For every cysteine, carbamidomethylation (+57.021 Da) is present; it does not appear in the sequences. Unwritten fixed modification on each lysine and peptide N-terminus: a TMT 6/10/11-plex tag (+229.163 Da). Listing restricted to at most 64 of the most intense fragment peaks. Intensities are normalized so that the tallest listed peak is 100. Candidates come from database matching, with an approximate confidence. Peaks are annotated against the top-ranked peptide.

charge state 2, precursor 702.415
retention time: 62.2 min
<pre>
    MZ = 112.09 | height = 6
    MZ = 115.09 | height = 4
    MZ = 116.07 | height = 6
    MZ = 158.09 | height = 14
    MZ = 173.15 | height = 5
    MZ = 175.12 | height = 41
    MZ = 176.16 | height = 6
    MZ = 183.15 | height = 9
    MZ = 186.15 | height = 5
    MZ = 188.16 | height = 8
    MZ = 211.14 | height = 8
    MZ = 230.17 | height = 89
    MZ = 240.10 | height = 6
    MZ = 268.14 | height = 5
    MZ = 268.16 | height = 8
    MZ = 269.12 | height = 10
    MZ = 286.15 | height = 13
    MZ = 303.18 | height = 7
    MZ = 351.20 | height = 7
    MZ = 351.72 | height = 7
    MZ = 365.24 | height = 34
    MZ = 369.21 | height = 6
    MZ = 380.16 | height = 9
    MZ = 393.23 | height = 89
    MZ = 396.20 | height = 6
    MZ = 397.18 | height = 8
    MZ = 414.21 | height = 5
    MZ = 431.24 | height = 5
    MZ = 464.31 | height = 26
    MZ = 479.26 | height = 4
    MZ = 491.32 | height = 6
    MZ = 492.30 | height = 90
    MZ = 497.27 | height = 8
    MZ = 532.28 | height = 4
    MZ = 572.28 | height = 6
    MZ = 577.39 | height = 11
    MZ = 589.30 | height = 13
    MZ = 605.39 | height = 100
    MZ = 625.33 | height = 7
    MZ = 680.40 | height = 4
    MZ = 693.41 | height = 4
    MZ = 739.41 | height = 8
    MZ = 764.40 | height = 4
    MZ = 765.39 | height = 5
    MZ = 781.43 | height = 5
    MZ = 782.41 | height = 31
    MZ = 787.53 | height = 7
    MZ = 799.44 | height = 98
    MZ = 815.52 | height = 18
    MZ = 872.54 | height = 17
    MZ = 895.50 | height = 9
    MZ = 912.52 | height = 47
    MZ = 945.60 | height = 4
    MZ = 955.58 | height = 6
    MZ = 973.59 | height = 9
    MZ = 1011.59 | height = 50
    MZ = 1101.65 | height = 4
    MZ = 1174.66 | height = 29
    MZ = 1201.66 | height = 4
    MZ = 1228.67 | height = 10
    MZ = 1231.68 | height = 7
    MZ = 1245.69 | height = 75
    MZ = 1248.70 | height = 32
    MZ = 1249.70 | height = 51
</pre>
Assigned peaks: 175.12 y1 +R, 303.18 y2 +Q, 431.24 y3 +Q, 532.28 y4 +T, 589.30 y5 +G, 799.44 y7 +PL, 912.52 y8 +L, 1011.59 y9 +V, 393.23 b1 +Y, 492.30 b2 +V, 605.39 b3 +L, 815.52 b5 +PL, 872.54 b6 +G, 973.59 b7 +T, 1101.65 b8 +Q, 158.09 y1-NH3, 286.15 y2-NH3, 414.21 y3-NH3, 572.28 y5-NH3, 781.43 y7-H2O, 782.41 y7-NH3, 895.50 y8-NH3, 955.58 b7-H2O, 365.24 a1, 464.31 a2, 577.39 a3, 787.53 a5, 945.60 a7, 693.41 precursor-H2O²⁺, 183.15 int LP-CO, 211.14 int LP, 268.16 int PLG, 369.21 int PLGT, 497.27 int PLGTQ, 625.33 int PLGTQQ, 112.09 immonium R-NH3, 230.17 cleaved tag
Possible peptides:
* YVLPLGTQQR (confidence 99%)
Chemical formula: C61[13C]4H107N16[15N]O17; Calculated monoisotopic mass: 1402.8135 Da; Cleavages seen: 8 of 9; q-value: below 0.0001; Source protein: Heat shock protein 26 (Hsp26, P02517); Residues: 33-42; Taxon: Drosophila melanogaster; Measured neutral mass: 1402.815 Da; Order taken from the database: P4-L5

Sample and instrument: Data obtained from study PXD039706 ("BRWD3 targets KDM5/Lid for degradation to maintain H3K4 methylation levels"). The sample derives from Drosophila melanogaster. Recorded for this sample: material: embryos; time: 18-24 h after egg laying; extract: anti-HA immunoprecipitation; mixed conditions: BRWD3-HA IP and Oregon-R control IP, 3 replicates each. Digested with trypsin. Instrument and fragmentation method: Orbitrap Fusion, HCD.